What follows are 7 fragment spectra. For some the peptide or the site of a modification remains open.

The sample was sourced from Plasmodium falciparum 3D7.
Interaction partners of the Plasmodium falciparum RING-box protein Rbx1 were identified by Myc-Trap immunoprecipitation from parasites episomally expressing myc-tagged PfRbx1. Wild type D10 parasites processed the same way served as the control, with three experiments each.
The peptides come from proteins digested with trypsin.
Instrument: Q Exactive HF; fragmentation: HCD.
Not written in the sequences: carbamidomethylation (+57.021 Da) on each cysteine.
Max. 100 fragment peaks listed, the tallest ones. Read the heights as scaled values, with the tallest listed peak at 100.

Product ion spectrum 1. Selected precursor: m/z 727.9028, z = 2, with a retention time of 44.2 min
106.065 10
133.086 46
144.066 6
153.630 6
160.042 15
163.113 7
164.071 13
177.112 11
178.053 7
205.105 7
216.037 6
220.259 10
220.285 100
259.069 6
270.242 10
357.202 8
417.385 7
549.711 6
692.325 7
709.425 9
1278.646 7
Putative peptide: unidentified

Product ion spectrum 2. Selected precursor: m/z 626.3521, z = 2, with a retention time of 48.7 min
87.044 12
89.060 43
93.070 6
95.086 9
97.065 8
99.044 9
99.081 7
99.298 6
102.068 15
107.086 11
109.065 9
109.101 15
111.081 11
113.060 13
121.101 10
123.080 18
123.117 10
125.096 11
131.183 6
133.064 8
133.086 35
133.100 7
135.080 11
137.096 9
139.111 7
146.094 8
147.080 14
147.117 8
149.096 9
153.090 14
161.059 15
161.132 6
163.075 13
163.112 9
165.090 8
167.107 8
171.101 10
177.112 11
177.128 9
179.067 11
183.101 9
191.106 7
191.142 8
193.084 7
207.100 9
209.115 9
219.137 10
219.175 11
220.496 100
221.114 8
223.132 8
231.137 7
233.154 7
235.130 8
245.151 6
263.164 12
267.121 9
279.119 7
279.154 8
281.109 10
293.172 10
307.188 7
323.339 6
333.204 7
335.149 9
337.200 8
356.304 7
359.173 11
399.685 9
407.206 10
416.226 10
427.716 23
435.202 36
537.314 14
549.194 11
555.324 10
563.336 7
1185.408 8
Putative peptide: unassigned

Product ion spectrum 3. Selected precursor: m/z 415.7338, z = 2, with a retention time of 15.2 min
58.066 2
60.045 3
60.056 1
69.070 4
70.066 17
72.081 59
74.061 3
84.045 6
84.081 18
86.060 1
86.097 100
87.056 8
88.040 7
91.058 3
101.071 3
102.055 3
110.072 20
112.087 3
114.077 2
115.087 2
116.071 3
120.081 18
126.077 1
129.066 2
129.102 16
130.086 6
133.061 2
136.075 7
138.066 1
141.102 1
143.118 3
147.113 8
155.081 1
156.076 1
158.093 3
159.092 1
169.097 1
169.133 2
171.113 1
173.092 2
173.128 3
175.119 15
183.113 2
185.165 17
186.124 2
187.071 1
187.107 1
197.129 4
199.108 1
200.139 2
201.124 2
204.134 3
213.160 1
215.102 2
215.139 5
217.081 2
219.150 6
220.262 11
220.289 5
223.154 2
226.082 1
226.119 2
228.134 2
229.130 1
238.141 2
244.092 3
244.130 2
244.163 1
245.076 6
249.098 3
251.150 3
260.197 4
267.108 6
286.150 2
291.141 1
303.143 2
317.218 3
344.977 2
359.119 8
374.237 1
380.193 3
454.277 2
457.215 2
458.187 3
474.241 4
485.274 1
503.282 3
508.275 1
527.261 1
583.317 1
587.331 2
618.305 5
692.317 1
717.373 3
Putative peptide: IVDENIK - 0.90
Mods: none | Order not shown by the fragments: none
Matched peaks:
m/z 86.10: imm(L/I)
m/z 72.08: imm(V)
m/z 84.08: imm(K-NH3)
m/z 185.17: a_2
m/z 129.10: y_1-H2O
m/z 147.11: y_1
m/z 359.12: int DEN
m/z 87.06: imm(N)
m/z 88.04: imm(D)
m/z 84.05: imm(E-H2O)
m/z 130.09: y_1-NH3
m/z 245.08: int DE
m/z 618.31: y_5
m/z 260.20: y_2
m/z 102.06: imm(E)
m/z 244.09: int EN
m/z 503.28: y_4
m/z 717.37: y_6
m/z 458.19: int VDEN
m/z 200.14: int NI-CO
m/z 217.08: int DE-CO
m/z 215.10: int VD
m/z 228.13: int NI
m/z 374.24: y_3
m/z 485.27: y_4-H2O
m/z 213.16: b_2
m/z 187.11: int VD-CO
m/z 226.08: int EN-H2O

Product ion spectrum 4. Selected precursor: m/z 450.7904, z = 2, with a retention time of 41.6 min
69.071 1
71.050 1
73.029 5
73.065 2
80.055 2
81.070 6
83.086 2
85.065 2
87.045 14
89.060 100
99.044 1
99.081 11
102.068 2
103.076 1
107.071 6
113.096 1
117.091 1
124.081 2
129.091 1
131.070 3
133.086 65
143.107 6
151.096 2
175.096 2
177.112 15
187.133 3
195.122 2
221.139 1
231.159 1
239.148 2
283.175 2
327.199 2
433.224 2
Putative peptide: unknown

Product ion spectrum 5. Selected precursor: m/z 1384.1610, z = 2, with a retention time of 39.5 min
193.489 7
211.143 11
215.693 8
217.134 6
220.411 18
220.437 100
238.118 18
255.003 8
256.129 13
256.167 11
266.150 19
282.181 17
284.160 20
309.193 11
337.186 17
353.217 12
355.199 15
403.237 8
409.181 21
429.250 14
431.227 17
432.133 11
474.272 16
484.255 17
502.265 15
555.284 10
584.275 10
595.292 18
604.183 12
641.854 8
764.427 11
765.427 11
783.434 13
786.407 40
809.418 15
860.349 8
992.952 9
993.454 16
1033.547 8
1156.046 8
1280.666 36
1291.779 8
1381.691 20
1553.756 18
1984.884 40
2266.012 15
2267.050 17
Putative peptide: unknown

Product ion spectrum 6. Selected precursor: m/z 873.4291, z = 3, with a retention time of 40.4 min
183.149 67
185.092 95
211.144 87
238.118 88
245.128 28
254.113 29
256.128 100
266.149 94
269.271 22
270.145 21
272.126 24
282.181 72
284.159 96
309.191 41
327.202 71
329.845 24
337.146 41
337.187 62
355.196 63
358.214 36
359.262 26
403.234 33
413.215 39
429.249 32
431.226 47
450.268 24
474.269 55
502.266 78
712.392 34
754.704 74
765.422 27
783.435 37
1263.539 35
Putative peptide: none found

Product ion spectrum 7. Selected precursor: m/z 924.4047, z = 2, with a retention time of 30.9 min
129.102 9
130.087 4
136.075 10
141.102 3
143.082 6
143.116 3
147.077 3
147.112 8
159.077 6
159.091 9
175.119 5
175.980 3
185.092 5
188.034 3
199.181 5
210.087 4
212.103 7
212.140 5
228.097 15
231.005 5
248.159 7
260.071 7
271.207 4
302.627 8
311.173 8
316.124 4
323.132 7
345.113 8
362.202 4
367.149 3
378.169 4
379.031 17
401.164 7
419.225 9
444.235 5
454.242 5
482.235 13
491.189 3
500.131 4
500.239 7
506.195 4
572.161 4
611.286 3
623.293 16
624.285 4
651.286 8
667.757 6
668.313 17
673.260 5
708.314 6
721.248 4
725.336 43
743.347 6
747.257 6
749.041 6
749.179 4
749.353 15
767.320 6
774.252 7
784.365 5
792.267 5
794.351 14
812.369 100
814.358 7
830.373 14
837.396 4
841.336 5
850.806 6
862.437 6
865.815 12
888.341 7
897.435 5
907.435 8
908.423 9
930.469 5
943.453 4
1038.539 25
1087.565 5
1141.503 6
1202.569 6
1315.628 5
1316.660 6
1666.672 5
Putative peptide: unidentified